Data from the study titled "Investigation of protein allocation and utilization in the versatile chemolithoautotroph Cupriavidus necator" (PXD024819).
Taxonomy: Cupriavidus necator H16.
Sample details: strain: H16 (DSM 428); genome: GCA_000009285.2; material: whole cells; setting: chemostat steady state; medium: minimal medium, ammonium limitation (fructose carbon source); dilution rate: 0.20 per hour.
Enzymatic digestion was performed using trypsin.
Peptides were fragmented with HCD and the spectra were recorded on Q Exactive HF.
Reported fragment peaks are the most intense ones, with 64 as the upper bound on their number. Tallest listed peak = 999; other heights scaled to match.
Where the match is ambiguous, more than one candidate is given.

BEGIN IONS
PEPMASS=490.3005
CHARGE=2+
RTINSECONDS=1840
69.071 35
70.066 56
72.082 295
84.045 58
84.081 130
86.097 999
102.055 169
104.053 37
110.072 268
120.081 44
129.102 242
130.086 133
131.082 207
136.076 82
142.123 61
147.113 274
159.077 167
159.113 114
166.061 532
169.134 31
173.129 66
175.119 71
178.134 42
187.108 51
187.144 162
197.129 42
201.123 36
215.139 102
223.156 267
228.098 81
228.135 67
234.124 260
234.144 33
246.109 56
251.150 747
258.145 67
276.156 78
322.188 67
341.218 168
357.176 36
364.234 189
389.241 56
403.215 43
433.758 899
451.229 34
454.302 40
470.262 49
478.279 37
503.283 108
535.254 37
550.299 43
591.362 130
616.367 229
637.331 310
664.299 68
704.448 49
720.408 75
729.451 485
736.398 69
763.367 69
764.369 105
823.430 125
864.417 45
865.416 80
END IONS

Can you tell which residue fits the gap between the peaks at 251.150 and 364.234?
A gap of 113.084 fits leucine or isoleucine (L/I), residue mass 113.084.

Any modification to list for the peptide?
No modification to report.

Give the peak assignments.
147.113 is y1+; 276.156 is y2+; 389.241 is y3+; 503.283 is y4+; 616.367 is y5+; 729.451 is y6+; 433.758 is y7++; 251.150 is b2+; 364.234 is b3+; 591.362 is b5+; 704.448 is b6+; 129.102 is y1-H2O+; 130.086 is y1-NH3+; 258.145 is y2-H2O+; 223.156 is a2+; 228.135 is internal IN; 341.218 is internal IIN; 357.176 is internal NLE; 454.302 is internal IINL; 470.262 is internal INLE; 478.279 is internal HIIN; 84.045 is immonium E-H2O; 84.081 is immonium K-NH3; 86.097 is immonium L/I; 102.055 is immonium E; 110.072 is immonium H

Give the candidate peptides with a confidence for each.
IHIINLEK
Assignment confidence: very strong, 99%
Probable second peptide in the scan: SASVSVEFR, 2+, precursor 491.25. Ions: 159.077 is b2+; 175.119 is y1+; 246.109 is b3+; 322.188 is y2+; 451.229 is y3+; 550.299 is y4+; 637.331 is y5+; 736.398 is y6+; 823.430 is y7+